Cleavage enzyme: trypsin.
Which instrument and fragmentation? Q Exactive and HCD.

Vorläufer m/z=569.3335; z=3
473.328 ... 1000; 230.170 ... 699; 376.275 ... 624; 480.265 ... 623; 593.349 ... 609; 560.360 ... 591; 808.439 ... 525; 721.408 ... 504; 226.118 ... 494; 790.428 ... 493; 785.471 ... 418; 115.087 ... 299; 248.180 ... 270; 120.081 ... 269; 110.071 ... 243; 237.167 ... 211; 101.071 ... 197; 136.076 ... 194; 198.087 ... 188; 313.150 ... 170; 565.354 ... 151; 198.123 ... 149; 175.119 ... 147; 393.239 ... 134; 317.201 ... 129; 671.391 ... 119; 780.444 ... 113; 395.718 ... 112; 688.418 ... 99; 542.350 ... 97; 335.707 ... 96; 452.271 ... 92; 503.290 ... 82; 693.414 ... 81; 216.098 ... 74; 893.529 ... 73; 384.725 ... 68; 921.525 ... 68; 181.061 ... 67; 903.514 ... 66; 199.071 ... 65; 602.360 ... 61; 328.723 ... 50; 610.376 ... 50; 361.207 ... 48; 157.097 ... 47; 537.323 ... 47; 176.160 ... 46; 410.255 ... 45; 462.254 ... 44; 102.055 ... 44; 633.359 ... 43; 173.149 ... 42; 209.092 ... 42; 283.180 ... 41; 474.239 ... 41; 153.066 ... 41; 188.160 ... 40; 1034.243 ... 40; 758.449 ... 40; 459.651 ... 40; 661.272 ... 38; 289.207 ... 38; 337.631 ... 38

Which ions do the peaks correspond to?
- y2, 473.328
- tag ion, 230.170
- y1, 376.275
- b2, 480.265
- b3, 593.349
- y3, 560.360
- b5, 808.439
- b4, 721.408
- int. PQ, 226.118
- b5-H2O, 790.428
- y5, 785.471
- y2++, 237.167
- Q immonium, 101.071
- Y immonium, 136.076
- int. QS-H2O, 198.087
- int. PQS, 313.150
- a3, 565.354
- int. PQ-CO, 198.123
- y5++, 393.239
- b1, 317.201
- y4-NH3, 671.391
- a5, 780.444
- y4, 688.418
- y3-H2O, 542.350
- y4-H2O++, 335.707
- a2, 452.271
- a4, 693.414
- int. QS, 216.098
- a6, 893.529
- y5-NH3++, 384.725
- b6, 921.525
- b6-H2O, 903.514
- b2-H2O, 462.254
- a1, 289.207

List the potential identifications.
[TMT6plex]-SYIQSLPQSPK[TMT6plex]
ID confidence: very strong, 99%

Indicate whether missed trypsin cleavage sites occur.
None.

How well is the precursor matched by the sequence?
The computed m/z is 569.3345; the error is therefore -1.7 ppm.

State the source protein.
Mitogen-activated protein kinase 13 (Mapk13, Q9Z1B7), residues 257 to 267.